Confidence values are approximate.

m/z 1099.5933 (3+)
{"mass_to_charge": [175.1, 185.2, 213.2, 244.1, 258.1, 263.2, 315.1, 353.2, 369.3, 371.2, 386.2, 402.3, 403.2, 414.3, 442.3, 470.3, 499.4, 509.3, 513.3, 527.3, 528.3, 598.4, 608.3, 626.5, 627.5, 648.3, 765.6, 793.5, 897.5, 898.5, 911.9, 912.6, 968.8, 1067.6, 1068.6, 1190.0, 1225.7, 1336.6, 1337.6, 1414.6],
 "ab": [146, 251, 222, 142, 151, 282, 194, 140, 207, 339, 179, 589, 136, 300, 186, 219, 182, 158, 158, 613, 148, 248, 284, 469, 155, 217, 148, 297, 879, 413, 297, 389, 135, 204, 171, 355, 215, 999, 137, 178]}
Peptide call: IVTGVGVPQITAVSDAVEALEGTGIPVIADGGIR + a sodium ion in place of a proton (+21.982 Da) (site open) 0.40
Precursor neutral mass: 3295.758 Da
Ions assigned: 1336.6: y27++, 897.5: y9, 527.3: b6, 402.3: y4, 626.5: b7, 898.5: y9 isotope, 371.2: b4, 608.3: b7-H2O, 185.2: a2, 598.4: a7, 213.2: b2, 470.3: b5, 1225.7: y13, 1067.6: y11, 442.3: a5, 499.4: a6 or y5-H2O, 1414.6: y29++, 1068.6: y11 isotope, 509.3: b6-H2O, 627.5: b7 isotope, 528.3: b6 isotope, 175.1: y1, 353.2: b4-H2O, 403.2: y4 isotope

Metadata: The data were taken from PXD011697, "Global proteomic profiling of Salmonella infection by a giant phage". Sample details: organism: Salmonella enterica serovar Typhimurium; material: cells; medium: M9CA medium with glucose. enzyme=trypsin. Measurements were performed with Orbitrap Fusion Lumos as the instrument. Fragment masses are of low resolution, good to about 0.5 m/z.